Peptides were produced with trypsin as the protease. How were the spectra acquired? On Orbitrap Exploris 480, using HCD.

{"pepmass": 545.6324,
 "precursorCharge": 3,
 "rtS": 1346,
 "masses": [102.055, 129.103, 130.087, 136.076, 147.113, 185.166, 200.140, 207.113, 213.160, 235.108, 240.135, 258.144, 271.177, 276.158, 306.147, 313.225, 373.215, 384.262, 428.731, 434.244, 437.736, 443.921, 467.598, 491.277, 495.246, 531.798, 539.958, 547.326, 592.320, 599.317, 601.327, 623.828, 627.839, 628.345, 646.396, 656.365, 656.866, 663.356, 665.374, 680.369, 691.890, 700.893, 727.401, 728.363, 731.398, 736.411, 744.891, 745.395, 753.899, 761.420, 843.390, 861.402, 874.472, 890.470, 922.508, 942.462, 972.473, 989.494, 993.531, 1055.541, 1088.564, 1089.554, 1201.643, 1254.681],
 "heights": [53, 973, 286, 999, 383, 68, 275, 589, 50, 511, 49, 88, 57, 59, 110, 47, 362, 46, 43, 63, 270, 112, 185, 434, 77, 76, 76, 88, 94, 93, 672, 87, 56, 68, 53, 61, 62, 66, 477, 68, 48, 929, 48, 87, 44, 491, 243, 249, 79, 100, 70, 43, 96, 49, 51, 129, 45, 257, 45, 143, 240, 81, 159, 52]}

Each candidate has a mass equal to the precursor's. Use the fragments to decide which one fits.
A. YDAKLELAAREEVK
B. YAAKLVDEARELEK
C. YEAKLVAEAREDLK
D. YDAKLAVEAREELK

Answer B: YAAKLVDEARELEK.

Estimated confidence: 99%
Fragment matches:
102.055	imm. E
129.103	y1-H2O
130.087	y1-NH3
136.076	imm. Y
147.113	y1
185.166	int. LV-CO
200.140	int. AK
207.113	a2
213.160	int. LV
235.108	b2
258.144	y2-H2O
271.177	int. AAK
276.158	y2
306.147	b3
313.225	int. AKL
373.215	y6^2
384.262	int. AAKL
428.731	y7-H2O^2
434.244	b4
437.736	y7^2
443.921	y11^3
467.598	y12^3
491.277	y13^3
495.246	y8^2
539.958	p-NH3^3
547.326	b5
592.320	y10-H2O^2
601.327	y10^2
623.828	b11^2
646.396	b6
656.866	y11-NH3^2
665.374	y11^2
680.369	b12^2
691.890	y12-H2O^2
700.893	y12^2
736.411	y13^2
744.891	b13^2
745.395	b13^2 isotope
761.420	b7
874.472	y7
890.470	b8
972.473	y8-NH3
989.494	y8
1088.564	y9
1201.643	y10